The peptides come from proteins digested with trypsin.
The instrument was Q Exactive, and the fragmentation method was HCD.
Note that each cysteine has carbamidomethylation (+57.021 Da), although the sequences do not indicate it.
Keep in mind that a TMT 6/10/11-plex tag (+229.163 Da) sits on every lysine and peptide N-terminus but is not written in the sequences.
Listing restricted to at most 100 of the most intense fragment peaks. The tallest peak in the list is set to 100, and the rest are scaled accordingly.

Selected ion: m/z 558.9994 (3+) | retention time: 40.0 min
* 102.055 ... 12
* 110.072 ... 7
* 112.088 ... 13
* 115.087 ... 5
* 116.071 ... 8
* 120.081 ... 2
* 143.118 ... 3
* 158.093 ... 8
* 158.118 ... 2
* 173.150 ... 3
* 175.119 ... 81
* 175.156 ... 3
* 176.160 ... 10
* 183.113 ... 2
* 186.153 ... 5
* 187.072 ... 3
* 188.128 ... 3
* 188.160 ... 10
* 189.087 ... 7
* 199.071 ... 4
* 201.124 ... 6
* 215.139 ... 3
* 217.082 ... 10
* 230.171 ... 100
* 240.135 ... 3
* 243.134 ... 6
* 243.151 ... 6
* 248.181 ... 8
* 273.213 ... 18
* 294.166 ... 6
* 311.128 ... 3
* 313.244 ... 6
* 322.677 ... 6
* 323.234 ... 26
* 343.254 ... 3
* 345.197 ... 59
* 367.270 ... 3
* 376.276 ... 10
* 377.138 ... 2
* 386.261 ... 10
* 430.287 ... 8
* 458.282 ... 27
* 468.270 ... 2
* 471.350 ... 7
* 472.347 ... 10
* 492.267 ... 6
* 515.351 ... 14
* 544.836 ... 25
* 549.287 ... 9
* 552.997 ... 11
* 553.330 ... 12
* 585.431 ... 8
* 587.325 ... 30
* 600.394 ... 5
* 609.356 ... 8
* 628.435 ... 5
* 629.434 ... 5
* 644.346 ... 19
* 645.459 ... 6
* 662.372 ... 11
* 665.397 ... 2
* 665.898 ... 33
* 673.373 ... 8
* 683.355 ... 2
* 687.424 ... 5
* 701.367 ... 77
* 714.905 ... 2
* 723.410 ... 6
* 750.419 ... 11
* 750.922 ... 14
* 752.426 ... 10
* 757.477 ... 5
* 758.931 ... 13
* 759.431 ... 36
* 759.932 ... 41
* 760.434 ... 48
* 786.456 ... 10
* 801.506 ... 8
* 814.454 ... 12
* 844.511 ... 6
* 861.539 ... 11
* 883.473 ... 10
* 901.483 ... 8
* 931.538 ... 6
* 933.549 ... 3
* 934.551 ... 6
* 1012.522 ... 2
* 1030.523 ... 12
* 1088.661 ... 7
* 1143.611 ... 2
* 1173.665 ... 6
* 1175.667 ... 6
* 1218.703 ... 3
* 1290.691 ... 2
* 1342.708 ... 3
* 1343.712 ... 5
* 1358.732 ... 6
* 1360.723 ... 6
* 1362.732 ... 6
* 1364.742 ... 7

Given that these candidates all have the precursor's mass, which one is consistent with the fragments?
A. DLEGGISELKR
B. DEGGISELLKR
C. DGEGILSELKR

Answer: A
Counting the matched b and y ions gives 17 for A, 8 for B and 11 for C.

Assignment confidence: confident
Peaks accounted for:
| m/z | ion |
|---|---|
| 175.119 | y1 |
| 645.459 | y3 |
| 323.234 | y3++ |
| 861.539 | y5 |
| 1088.661 | y8 |
| 544.836 | y8++ |
| 609.356 | y9++ |
| 665.898 | y10++ |
| 345.197 | b1 |
| 458.282 | b2 |
| 587.325 | b3 |
| 644.346 | b4 |
| 701.367 | b5 |
| 814.454 | b6 |
| 901.483 | b7 |
| 1030.523 | b8 |
| 1143.611 | b9 |
| 158.093 | y1-NH3 |
| 515.351 | y2-NH3 |
| 628.435 | y3-NH3 |
| 757.477 | y4-NH3 |
| 844.511 | y5-NH3 |
| 683.355 | b5-H2O |
| 883.473 | b7-H2O |
| 1012.522 | b8-H2O |
| 430.287 | a2 |
| 673.373 | a5 |
| 786.456 | a6 |
| 552.997 | prec-H2O+++ |
| 183.113 | int. IS-H2O |
| 187.072 | int. EG |
| 189.087 | int. SE-CO |
| 199.071 | int. SE-H2O |
| 201.124 | int. IS |
| 215.139 | int. LE-CO |
| 217.082 | int. SE |
| 243.134 | int. LE |
| 471.350 | int. LK |
| 600.394 | int. ELK |
| 687.424 | int. SELK |
| 102.055 | imm(E) |
| 112.088 | imm(R-NH3) |
| 230.171 | whole tag |
| 553.330 | prec-H2O+++ 13C |